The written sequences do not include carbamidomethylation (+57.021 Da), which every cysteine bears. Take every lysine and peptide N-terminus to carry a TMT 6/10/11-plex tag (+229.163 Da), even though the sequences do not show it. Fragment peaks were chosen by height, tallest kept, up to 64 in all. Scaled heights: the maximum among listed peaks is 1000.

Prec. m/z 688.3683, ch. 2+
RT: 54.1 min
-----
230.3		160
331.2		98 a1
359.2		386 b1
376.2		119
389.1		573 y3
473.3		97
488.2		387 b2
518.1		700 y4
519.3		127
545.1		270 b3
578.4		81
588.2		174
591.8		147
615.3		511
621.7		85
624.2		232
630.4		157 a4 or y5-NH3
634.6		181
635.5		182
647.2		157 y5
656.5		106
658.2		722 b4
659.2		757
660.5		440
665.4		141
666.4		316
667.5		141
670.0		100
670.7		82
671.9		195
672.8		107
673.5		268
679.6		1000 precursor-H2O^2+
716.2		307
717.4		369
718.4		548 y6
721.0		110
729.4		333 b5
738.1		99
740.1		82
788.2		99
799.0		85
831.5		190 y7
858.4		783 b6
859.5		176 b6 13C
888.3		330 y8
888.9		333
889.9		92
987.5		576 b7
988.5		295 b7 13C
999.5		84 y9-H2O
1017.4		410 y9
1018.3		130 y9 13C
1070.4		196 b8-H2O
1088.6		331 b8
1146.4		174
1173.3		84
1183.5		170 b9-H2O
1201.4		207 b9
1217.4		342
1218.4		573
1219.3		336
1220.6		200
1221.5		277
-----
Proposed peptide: EEGLAEETLR (prob. 99%)
Mods: only the fixed ones | Precursor error: +1.9 ppm | Protein: WASH complex subunit 4 (Washc4, Q3UMB9) | Protein positions: 959-968 | Taxon: Mus musculus | Measured neutral mass: 1374.722 Da

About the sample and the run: The study's record names Homo sapiens and Mus musculus. Experimental condition: material: hippocampus; tmt channels: Ubqln2 knockout and wild type littermates mixed; method: TMT10-plex SPS-MS3, Orbitrap Fusion; fraction: 4. The proteins were cleaved with trypsin. Peptide fragmentation: CID. Fragments were measured at unit resolution, so match them within 0.5 m/z.